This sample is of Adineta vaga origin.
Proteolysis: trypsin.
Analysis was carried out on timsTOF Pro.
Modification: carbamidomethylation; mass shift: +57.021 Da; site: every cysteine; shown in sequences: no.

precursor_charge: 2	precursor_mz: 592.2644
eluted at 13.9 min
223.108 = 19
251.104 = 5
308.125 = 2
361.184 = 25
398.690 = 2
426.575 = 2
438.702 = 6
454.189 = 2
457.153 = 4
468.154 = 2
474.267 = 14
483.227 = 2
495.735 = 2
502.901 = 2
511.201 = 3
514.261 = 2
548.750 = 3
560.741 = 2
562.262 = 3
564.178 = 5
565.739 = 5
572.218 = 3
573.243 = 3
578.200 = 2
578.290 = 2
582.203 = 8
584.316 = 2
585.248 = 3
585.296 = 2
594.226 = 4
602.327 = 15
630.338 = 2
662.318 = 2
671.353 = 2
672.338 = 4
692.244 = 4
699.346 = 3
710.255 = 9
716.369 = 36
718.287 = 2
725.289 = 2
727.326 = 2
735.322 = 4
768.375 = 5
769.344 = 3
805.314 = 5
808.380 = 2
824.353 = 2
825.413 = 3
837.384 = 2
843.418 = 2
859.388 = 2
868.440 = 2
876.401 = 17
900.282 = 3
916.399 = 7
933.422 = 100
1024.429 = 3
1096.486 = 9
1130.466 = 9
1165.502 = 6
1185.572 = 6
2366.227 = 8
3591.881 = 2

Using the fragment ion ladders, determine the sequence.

Precursor record: m/z 592.2644 | charge 2+ | neutral mass 1182.514 Da.

We read the y series from the C-terminus, starting from water plus a proton (19.018):
y? 361.184: +342.166 = perhaps R + W (order unknown)
y? 474.267: +113.083 = L/I
y? 602.327: +128.060 = Q
y? 716.369: +114.042 = N
y? 876.401: +160.032 = C(+57.02)
y? 933.422: +57.021 = G
y? 1096.486: +163.064 = Y
Last y ion to whole peptide (MH+): 87.04 = S

b ions in order from the N-terminus, measured from a proton (1.007):
b2 251.104: +250.097 = perhaps S + Y (order unknown)
b3 308.125: +57.021 = G
b4 468.154: +160.029 = C(+57.02)
b5 582.203: +114.049 = N
b6 710.255: +128.052 = Q

Reading, N- to C-terminus: SYGCNQL[342.166] (unresolved stretches are given as masses). Read L as L or I.

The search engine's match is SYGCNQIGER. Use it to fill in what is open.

342.166: GER, 342.165 by calculation
Total: 1182.509 Da calculated, 1182.514 Da from the precursor.

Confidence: 99%
Fragment assignments: 933.422 is y8 | 716.369 is y6 | 361.184 is y3 | 223.108 is a2 | 876.401 is y7 | 602.327 is y5 | 474.267 is y4 | 1096.486 is y9 | 710.255 is b6 | 582.203 is b5 | 916.399 is y8-NH3 | 438.702 is y7^2 | 251.104 is b2 | 692.244 is b6-H2O | 699.346 is y6-NH3 | 548.750 is y9^2 | 468.154 is b4 | 584.316 is y5-H2O | 308.125 is b3 | 585.296 is y5-NH3